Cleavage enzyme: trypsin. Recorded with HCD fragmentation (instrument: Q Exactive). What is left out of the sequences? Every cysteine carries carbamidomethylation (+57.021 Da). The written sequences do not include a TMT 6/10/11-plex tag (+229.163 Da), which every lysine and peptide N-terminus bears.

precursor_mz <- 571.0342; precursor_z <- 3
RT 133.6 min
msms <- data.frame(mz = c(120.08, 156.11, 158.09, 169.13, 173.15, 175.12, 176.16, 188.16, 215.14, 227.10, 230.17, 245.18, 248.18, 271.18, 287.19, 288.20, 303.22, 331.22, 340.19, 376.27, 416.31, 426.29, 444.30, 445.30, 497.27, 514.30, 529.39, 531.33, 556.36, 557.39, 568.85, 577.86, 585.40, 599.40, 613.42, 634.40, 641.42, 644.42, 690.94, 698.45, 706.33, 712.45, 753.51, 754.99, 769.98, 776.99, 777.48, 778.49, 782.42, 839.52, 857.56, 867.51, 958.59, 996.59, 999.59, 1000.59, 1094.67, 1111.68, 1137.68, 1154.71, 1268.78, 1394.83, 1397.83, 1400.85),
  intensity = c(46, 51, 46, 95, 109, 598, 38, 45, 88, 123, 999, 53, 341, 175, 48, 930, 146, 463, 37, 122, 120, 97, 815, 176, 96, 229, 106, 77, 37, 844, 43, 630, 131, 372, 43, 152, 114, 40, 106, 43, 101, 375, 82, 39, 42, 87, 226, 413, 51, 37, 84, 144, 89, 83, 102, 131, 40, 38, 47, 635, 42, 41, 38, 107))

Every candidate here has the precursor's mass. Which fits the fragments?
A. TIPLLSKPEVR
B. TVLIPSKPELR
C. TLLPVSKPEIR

Option C.

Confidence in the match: high, 99%
Fragment assignments:
cleaved tag: 230.17
y2+: 288.20
b3+: 557.39
b2+: 444.30
y8+: 1154.71
y8++: 577.86
y1+: 175.12
b1+: 331.22
b9++: 712.45
b7++: 599.40
y4+: 514.30
int(SK): 445.30
y2-NH3+: 271.18
y9++: 634.40
a1+: 303.22
int(PVSKPE): 867.51
int(PE): 227.10
a2+: 416.31
int(PVSK): 641.42
y10++: 690.94
a3+: 529.39
b2-H2O+: 426.29
y4-NH3+: 497.27
y6+: 958.59
b5+: 753.51
y8-NH3+: 1137.68
y1-NH3+: 158.09
y8-H2O++: 568.85
int(PEI): 340.19